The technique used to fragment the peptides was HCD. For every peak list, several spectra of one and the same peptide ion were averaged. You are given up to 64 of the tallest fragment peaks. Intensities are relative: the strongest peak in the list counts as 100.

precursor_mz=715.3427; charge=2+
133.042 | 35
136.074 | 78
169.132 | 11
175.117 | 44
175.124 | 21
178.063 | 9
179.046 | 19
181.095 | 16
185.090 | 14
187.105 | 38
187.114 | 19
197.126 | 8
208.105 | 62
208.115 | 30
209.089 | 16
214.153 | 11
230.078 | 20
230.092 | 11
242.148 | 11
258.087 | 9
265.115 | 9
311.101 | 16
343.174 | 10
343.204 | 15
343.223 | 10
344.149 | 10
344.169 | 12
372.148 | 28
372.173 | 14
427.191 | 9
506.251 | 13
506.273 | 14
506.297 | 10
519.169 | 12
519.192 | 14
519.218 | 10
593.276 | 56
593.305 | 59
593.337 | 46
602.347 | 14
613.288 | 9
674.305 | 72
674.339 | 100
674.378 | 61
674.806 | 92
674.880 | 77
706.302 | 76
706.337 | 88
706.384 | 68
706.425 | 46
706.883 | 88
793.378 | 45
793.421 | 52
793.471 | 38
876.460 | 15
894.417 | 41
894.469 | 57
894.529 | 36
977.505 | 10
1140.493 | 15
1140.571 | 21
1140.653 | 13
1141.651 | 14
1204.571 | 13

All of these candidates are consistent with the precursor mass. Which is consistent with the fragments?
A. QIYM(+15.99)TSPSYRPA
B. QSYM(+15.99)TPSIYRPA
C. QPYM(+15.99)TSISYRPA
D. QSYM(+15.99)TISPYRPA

The peptide is QPYM(+15.99)TSISYRPA (C).

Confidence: 0.99
Fragment ions: 187.105 y2, 506.273 y4, 593.305 y5, 706.384 y6, 793.421 y7, 894.469 y8, 1204.571 y10, 876.460 y8-H2O, 977.505 y9-CH4SO, 1140.571 y10-CH4SO, 209.089 b2-NH3, 519.192 b4-NH3, 613.288 b10-H2O 2+, 706.337 parent-H2O 2+, 136.074 imm. Y